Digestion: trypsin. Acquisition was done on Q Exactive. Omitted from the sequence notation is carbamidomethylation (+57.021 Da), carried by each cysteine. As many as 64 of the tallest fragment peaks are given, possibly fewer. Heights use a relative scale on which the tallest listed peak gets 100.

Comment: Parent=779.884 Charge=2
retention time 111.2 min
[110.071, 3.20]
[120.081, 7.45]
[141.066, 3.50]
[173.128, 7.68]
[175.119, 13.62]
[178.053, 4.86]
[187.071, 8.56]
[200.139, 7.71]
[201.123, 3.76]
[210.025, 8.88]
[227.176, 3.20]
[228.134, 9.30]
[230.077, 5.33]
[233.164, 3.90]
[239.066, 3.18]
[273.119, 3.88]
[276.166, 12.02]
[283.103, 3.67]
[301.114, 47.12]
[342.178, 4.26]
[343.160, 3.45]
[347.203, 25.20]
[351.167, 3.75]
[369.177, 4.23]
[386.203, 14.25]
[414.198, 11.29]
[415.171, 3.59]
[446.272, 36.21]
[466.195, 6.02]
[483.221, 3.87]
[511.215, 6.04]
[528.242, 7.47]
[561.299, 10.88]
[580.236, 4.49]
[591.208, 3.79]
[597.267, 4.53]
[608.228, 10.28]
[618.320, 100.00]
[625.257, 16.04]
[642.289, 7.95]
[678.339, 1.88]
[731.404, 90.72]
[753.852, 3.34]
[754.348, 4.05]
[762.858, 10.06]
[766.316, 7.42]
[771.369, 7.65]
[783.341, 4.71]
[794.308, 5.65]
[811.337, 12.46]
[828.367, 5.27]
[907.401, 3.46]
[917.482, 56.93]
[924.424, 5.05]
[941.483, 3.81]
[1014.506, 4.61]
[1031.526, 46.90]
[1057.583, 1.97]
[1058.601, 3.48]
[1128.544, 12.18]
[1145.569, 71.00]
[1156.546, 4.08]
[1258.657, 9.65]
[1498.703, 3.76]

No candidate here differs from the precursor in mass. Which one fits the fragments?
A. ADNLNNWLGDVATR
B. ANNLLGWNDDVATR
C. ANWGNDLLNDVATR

ADNLNNWLGDVATR, listed as A.

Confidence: high
Identified fragments:
- 175.119: y1
- 187.071: b2
- 200.139: internal NL-28
- 228.134: internal NL
- 230.077: internal DN
- 273.119: a3
- 276.166: y2
- 283.103: b3-18
- 301.114: b3
- 342.178: internal NLN
- 343.160: internal DNL
- 347.203: y3
- 386.203: a4
- 414.198: b4
- 415.171: internal NNW
- 446.272: y4
- 511.215: b5-17
- 528.242: b5
- 561.299: y5
- 618.320: y6
- 625.257: b6-17
- 642.289: b6
- 678.339: y12-17^2
- 731.404: y7
- 771.369: prec-17^2
- 811.337: b7-17
- 828.367: b7
- 917.482: y8
- 924.424: b8-17
- 1014.506: y9-17
- 1031.526: y9
- 1128.544: y10-17
- 1145.569: y10
- 1258.657: y11